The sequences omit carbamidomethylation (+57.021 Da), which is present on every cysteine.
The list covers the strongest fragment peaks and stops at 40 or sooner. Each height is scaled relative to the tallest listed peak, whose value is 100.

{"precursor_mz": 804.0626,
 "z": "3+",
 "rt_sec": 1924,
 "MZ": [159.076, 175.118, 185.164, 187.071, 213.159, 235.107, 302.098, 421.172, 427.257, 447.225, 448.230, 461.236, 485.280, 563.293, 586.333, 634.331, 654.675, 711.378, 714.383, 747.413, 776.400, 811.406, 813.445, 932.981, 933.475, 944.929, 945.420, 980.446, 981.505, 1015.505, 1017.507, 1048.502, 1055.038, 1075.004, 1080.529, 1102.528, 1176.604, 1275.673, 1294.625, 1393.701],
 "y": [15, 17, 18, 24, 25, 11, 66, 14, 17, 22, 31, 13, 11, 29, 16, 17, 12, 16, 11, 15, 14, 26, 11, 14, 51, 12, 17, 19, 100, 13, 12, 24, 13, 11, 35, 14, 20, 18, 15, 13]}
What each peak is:
mz,ion
175.118,y1
563.293,y4
634.331,y5
747.413,y6
933.475,y8
1048.502,y9
1176.604,y10
1275.673,y11
932.981,y16²⁺
981.505,y17²⁺
1055.038,y18²⁺
187.071,b2
302.098,b3
448.230,y3-H2O
159.076,a2
185.164,internal IV-CO
213.159,internal IV
Ranking:
* GEDFPAQNYIVKDGELAPQYR (confidence 99%)
Monoisotopic mass: 2409.1601 Da; Precursor error: +2.4 ppm; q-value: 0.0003; Neutral mass: 2409.166 Da; Order not fixed by the main ion series: G1-E2, A6-I10, G14-E15, P18-Y20

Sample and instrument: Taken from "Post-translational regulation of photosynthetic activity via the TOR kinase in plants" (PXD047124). Biological source: Nicotiana benthamiana. Conditions of this sample: material: leaf; treatment: vehicle (DMSO). The protease used was trypsin. Spectra were recorded on Q Exactive using HCD fragmentation.